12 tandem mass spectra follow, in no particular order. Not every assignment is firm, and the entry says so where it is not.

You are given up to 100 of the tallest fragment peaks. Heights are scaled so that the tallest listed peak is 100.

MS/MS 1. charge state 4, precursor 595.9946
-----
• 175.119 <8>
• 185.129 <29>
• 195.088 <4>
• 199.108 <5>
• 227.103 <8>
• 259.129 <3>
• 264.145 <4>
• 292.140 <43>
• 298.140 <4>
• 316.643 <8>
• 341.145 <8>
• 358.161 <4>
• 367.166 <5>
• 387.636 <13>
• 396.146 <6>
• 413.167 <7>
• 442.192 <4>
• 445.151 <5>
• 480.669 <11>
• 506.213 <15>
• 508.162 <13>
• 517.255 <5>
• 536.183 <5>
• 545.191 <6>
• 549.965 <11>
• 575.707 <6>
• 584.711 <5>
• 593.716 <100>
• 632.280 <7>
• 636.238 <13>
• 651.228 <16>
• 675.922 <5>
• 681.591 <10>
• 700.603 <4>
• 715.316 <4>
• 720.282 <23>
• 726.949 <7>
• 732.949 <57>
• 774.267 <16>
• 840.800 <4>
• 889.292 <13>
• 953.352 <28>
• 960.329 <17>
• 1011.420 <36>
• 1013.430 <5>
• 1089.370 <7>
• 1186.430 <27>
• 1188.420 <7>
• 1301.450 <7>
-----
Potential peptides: unassigned
Precursor neutral mass: 2379.949 Da

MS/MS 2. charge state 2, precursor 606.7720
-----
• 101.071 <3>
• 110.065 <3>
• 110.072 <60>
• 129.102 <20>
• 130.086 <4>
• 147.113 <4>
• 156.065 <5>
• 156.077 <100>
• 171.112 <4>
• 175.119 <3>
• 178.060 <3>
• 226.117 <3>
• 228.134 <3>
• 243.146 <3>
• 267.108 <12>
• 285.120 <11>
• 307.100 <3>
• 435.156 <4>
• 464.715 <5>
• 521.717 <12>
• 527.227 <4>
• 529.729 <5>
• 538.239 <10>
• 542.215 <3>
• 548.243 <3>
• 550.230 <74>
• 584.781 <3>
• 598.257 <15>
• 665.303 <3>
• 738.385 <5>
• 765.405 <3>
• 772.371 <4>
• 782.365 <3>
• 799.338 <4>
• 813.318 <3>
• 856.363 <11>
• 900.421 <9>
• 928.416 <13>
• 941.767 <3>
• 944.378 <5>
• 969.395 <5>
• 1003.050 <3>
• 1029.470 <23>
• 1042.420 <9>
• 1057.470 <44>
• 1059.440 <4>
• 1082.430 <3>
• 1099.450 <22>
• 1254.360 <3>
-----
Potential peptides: not identified
Precursor neutral mass: 1211.529 Da

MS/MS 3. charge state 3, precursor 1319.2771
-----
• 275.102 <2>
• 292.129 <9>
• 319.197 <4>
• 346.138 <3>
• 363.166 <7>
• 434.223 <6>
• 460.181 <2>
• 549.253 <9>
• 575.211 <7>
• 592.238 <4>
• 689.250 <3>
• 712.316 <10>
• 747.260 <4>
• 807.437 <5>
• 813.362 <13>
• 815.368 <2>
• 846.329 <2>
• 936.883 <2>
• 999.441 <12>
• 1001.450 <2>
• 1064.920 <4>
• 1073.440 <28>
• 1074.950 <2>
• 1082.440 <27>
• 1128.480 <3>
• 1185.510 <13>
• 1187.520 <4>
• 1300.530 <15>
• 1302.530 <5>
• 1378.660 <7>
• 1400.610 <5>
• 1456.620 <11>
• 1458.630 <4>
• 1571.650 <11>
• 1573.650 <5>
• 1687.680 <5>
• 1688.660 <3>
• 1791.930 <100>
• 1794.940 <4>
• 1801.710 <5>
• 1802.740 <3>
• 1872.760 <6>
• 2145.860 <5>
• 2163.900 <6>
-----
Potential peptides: unidentified
Precursor neutral mass: 3954.809 Da

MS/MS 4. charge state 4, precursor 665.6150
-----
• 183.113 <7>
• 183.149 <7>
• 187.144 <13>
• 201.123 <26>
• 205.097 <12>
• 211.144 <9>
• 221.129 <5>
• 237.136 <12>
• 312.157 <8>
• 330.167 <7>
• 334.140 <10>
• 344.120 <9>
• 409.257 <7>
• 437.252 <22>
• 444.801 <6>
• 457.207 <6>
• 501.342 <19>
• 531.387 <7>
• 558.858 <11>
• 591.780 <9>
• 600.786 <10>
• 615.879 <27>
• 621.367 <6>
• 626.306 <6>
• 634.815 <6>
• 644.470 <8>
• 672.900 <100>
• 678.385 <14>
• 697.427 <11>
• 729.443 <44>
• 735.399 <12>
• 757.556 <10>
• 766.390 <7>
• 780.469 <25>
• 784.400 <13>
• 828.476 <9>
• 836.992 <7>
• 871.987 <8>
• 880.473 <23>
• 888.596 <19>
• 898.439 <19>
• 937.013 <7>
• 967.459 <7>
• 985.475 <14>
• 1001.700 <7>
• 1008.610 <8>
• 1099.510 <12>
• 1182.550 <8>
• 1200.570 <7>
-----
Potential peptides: not identified
Precursor neutral mass: 2658.431 Da

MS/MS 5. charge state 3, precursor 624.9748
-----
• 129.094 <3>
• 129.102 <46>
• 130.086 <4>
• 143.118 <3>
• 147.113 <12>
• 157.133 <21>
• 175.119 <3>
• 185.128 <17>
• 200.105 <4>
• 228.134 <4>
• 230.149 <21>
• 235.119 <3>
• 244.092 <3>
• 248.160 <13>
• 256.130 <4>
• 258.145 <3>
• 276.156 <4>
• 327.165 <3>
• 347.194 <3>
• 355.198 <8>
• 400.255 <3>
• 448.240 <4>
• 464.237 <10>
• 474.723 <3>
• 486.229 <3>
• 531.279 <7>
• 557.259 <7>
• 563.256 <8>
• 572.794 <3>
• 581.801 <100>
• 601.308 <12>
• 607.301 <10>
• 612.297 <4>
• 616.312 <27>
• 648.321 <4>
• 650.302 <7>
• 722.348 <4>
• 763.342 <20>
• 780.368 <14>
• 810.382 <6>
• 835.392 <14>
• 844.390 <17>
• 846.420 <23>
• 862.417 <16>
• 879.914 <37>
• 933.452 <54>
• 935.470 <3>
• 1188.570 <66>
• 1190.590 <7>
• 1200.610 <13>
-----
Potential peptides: none found
Precursor neutral mass: 1871.903 Da

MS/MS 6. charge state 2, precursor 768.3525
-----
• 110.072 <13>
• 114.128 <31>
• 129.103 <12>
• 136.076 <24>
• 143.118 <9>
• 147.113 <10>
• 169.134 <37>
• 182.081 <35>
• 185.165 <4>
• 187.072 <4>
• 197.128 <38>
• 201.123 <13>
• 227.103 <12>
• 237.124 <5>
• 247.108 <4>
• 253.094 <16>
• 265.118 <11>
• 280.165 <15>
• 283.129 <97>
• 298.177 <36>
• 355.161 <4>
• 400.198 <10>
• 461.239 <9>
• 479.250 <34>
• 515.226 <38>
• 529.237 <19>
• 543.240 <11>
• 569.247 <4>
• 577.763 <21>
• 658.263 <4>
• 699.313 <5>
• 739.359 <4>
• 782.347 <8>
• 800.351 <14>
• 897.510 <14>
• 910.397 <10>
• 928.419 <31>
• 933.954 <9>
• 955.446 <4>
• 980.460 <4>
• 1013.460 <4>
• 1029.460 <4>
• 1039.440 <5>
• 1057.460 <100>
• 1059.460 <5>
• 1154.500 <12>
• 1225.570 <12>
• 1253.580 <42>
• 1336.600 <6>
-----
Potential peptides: no confident match
Precursor neutral mass: 1534.690 Da

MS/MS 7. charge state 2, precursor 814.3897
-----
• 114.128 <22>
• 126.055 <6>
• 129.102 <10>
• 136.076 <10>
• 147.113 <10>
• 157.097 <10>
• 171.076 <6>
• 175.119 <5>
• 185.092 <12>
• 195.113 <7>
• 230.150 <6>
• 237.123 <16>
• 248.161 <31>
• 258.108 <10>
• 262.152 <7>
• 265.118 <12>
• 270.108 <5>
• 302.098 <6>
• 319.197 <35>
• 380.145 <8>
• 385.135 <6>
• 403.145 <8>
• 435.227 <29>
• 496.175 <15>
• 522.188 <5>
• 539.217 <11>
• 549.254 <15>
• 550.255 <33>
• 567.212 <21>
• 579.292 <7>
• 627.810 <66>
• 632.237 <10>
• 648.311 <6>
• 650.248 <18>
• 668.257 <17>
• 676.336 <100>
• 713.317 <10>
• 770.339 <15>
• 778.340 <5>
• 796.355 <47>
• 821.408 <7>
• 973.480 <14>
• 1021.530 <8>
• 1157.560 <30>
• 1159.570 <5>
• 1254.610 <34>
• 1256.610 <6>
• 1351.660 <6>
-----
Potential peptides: no confident match
Precursor neutral mass: 1626.765 Da

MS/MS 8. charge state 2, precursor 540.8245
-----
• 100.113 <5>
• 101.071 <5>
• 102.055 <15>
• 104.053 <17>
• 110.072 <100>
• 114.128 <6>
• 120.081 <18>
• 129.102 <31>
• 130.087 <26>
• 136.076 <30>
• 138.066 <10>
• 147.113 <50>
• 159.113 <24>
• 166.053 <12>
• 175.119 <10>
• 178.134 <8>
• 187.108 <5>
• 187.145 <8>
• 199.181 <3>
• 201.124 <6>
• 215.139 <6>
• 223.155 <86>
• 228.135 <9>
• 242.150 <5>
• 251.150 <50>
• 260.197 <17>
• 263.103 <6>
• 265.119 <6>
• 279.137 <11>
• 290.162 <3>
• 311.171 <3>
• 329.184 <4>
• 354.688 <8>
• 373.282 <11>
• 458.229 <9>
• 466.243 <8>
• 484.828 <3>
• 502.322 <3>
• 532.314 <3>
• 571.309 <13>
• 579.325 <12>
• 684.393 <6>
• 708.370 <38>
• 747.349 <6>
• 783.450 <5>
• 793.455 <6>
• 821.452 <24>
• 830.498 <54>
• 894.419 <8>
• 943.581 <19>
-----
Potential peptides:
1) HLKEAELIK	70%
Precursor neutral mass: 1079.634 Da
Matched peaks:
102.055,imm. E
110.072,imm. H
129.102,y1-H2O
130.087,y1-NH3
147.113,y1
223.155,a2
251.150,b2
260.197,y2
311.171,internal-KEA-H2O
329.184,internal-KEA
354.688,b6²⁺
373.282,y3
502.322,y4
532.314,precursor-NH3²⁺
579.325,b5
684.393,y6-H2O
708.370,b6
793.455,a7
821.452,b7
830.498,y7
943.581,y8

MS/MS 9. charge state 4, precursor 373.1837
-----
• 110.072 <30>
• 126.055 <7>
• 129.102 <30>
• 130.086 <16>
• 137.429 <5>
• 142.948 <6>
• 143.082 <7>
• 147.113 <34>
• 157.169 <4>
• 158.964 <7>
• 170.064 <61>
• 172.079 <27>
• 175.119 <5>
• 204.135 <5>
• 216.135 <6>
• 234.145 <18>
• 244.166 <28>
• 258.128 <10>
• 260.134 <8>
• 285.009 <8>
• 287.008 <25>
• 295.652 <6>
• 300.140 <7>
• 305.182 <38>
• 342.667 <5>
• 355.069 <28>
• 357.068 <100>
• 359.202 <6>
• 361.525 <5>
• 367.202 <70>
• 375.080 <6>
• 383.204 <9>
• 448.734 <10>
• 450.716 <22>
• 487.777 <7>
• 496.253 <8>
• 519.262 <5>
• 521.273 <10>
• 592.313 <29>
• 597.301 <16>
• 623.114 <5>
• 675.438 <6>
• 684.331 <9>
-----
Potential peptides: none found
Precursor neutral mass: 1488.706 Da

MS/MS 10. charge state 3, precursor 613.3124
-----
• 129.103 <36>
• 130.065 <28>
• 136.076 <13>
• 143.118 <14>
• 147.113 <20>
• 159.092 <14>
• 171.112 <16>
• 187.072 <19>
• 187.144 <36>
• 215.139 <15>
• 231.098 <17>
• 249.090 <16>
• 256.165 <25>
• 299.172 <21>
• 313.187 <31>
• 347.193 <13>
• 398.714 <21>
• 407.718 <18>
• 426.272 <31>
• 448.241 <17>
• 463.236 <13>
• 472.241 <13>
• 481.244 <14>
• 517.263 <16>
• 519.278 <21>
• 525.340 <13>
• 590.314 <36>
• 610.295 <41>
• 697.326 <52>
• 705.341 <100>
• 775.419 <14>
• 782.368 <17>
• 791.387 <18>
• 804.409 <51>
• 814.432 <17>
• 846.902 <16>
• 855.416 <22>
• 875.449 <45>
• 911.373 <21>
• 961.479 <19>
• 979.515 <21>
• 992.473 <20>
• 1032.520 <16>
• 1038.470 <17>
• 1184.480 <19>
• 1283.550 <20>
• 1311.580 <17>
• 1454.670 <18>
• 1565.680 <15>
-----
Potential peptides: not identified
Precursor neutral mass: 1836.915 Da

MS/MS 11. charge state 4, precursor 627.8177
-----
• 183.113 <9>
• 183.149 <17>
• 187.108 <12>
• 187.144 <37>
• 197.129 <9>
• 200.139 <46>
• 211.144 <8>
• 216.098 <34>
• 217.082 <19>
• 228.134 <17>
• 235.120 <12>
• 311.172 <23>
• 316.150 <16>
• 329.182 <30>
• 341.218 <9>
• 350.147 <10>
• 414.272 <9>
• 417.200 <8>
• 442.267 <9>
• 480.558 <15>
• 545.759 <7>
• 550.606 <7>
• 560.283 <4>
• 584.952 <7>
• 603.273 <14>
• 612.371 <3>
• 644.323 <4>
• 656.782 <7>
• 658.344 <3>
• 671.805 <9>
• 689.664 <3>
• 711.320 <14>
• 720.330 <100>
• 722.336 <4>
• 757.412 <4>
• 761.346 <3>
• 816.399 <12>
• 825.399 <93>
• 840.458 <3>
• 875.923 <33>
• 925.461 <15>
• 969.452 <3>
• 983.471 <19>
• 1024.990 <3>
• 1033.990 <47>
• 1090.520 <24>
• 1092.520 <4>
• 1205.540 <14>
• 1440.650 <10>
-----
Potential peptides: no peptide assigned
Precursor neutral mass: 2507.242 Da

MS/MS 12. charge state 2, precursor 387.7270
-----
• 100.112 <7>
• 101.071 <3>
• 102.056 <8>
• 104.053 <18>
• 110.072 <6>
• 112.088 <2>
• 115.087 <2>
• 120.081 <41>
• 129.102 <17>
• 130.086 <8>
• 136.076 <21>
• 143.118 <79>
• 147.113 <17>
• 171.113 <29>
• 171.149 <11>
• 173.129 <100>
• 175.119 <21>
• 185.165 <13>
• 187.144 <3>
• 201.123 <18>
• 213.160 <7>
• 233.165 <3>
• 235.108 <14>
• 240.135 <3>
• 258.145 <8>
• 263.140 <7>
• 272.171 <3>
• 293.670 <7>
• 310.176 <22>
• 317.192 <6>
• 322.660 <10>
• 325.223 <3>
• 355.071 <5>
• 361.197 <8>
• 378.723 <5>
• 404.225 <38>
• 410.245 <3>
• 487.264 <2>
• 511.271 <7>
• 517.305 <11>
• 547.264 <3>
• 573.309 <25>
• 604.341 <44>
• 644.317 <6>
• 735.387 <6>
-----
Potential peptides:
1) GLSLSAAR	85%
Molecular formula: C32H59N11O11; Precursor mass error: -0.1 ppm; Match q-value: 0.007; Precursor neutral mass: 773.439 Da
Matched peaks:
112.088,imm. R-NH3
143.118,a2
171.113,b2
175.119,y1
240.135,b3-H2O
258.145,b3
293.670,y6-H2O²⁺
317.192,y3
378.723,precursor-H2O²⁺
404.225,y4
517.305,y5
604.341,y6

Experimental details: Species: Mus musculus. The proteins underwent trypsin digestion. The mass spectrometer used for acquisition was Q Exactive.